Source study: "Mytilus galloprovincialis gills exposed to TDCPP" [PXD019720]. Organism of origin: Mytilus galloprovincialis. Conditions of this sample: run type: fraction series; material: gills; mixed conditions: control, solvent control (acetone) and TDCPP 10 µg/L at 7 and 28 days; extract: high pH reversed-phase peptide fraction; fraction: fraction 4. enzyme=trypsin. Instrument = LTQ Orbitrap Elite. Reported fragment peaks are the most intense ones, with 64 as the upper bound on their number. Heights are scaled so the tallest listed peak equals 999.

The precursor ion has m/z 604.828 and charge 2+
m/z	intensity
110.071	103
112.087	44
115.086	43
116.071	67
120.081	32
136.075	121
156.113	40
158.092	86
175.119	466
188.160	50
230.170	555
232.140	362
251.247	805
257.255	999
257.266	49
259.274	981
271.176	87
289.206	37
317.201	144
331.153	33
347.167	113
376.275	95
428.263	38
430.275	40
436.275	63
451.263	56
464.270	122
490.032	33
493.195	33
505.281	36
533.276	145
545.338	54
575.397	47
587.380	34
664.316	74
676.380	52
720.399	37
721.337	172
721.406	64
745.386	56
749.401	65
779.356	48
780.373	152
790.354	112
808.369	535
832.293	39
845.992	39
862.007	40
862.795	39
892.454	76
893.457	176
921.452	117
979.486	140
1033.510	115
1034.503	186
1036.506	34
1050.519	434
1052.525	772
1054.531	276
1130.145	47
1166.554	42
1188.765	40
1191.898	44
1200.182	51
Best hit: [TMT6plex]-SSEMGSILR
Confidence: 0.99
Not ruled out: nothing close
Modifications: a TMT 6/10/11-plex tag on the N-terminus; Chemical formula: C47[13C]4H90N13[15N]O17S; Calculated monoisotopic mass: 1207.6434 Da; Bond coverage: 7 of 8; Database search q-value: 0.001; Protein match: Uncharacterized protein (MGAL_10B052215, A0A8B6CHD2); Protein's organism: Mytilus galloprovincialis; Precursor neutral mass: 1207.641 Da; Order not fixed by the main ion series: S2-E3
Fragment matches: 112.09 = imm R-NH3; 158.09 = y_1-NH3; 175.12 = y_1; 230.17 = intact tag; 271.18 = y_2-NH3; 289.21 = a_1; 317.20 = b_1; 505.28 = a_3; 533.28 = b_3; 545.34 = y_5; 664.32 = b_4; 676.38 = y_6; 721.34 = b_5; 780.37 = a_6; 790.35 = b_6-H2O; 808.37 = b_6; 892.45 = y_8; 893.46 = a_7; 921.45 = b_7